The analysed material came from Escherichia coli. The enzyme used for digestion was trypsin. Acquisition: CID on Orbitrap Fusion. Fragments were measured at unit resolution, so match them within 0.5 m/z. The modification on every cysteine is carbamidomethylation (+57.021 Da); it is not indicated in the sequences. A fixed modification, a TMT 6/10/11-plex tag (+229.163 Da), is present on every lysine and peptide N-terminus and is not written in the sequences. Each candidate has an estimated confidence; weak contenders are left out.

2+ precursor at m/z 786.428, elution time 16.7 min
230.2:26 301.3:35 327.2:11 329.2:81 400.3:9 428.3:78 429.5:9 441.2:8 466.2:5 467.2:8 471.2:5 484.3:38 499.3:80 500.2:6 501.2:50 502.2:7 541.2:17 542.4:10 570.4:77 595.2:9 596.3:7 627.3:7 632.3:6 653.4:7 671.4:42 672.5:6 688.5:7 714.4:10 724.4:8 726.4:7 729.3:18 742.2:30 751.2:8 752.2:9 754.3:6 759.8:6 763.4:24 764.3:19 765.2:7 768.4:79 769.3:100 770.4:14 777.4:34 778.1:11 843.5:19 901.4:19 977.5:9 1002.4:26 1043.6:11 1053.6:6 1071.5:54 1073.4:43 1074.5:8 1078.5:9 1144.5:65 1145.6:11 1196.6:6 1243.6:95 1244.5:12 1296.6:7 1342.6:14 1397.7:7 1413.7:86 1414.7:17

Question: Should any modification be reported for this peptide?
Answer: None to report.

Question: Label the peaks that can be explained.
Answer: 501.2 y4, 632.3 y5, 729.3 y6, 901.4 y8, 1002.4 y9, 1073.4 y10, 1144.5 y11, 1243.6 y12, 329.2 b1, 428.3 b2, 499.3 b3, 570.4 b4, 671.4 b5, 843.5 b7, 1071.5 b9, 1296.6 b11, 1397.7 b12, 653.4 b5-H2O, 768.4 b6-H2O, 1053.6 b9-H2O, 301.3 a1, 400.3 a2, 471.2 a3, 542.4 a4, 1043.6 a9, 777.4 precursor-H2O++, 429.5 b2 M+1, 500.2 b3 M+1, 502.2 y4 M+1, 672.5 b5 M+1, 1074.5 y10 M+1, 1145.6 y11 M+1, 1244.5 y12 M+1

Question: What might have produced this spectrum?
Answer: {"VVAATDGPMPQTR": "confident, 99%"}

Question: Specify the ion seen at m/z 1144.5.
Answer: The peak at m/z 1144.5 belongs to y11, i.e. the last 11 residues (AATDGPMPQTR), charge 1+.

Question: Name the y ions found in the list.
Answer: y4, y5, y6, y8, y9, y10, y11 and y12.

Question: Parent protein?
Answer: Elongation factor Tu (tufA, P0A6N3), residues 105 to 117.